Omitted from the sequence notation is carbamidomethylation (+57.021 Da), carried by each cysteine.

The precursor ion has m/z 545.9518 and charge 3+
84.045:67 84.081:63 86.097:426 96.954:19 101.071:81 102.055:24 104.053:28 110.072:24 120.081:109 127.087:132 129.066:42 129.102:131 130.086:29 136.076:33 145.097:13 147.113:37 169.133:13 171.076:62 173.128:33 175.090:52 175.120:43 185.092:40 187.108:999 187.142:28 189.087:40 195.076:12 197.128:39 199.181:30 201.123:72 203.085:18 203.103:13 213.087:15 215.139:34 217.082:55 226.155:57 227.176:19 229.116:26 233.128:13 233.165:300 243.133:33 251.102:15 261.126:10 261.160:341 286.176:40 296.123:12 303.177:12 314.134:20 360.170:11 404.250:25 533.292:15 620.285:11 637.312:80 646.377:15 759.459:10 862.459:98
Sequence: TDLETTLPKPYMAR
Reliability: 90%
Mods: none
Monoisotopic mass: 1634.8338 Da
Mass error: -0.1 ppm
Explained intensity: 24%
Bonds covered: 4 of 13
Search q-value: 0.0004
Neutral mass: 1634.834 Da
Order not fixed by the main ion series: T1-D2, L3-L7, P8-K9, P10-A13
Ion assignments: 175.120 = y1, 637.312 = y5, 862.459 = y7, 217.082 = b2, 360.170 = y3-17, 620.285 = y5-17, 189.087 = a2, 84.045 = E-18 immonium, 84.081 = K-17 immonium, 86.097 = L/I immonium, 102.055 = E immonium, 104.053 = M immonium, 136.076 = Y immonium

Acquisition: The enzyme used for digestion was trypsin. Fragmentation: HCD.